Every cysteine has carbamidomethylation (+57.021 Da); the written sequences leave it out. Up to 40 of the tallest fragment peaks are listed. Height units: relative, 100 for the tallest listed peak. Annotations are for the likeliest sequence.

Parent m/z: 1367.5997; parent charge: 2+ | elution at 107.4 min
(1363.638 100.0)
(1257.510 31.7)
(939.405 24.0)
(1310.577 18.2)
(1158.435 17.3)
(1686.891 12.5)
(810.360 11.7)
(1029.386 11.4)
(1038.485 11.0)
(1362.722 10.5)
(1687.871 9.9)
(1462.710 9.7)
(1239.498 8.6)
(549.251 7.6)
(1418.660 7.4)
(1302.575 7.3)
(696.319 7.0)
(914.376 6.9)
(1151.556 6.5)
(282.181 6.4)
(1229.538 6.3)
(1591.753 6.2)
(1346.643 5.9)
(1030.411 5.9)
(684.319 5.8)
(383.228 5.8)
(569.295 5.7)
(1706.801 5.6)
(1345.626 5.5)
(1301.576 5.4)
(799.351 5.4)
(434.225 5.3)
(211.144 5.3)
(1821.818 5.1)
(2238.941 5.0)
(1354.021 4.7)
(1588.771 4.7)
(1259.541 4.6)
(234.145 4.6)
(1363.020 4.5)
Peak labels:
211.144 internal-PL
234.145 y2
282.181 internal-PLA
383.228 internal-PLAT
434.225 y4
549.251 y5
569.295 internal-PLATGE
696.319 y6
810.360 y7
939.405 y8
1038.485 y9
1151.556 y10
1301.576 y24-H2O^2
1310.577 y24^2
1345.626 y12-H2O
1363.638 y12
1462.710 y13
1591.753 y14
1821.818 y16
Top candidate: [+43.0058]-APLATGEDDDDEVPDLVENFDEASK (very high, 99%)
Chemical formula: C114H172N28O50
Calculated mass: 2733.1777 Da
Precursor error: +2.6 ppm
Explained intensity: 58%
Bonds covered: 13 of 24
From protein: Transcription factor BTF3 (BTF3, P20290)
Observed mass: 2733.185 Da
Residues the ladder does not order: P2-D9, P14-D15, E22-A23, S24-K25

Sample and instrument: Taxonomy: Homo sapiens. The sample: strain: NB4; material: cells; medium: RPMI-1640; method: label-free nanoLC-MS/MS, Q Exactive, Top10 HCD. Digestion of the proteins employed trypsin. Method used for fragmentation: HCD.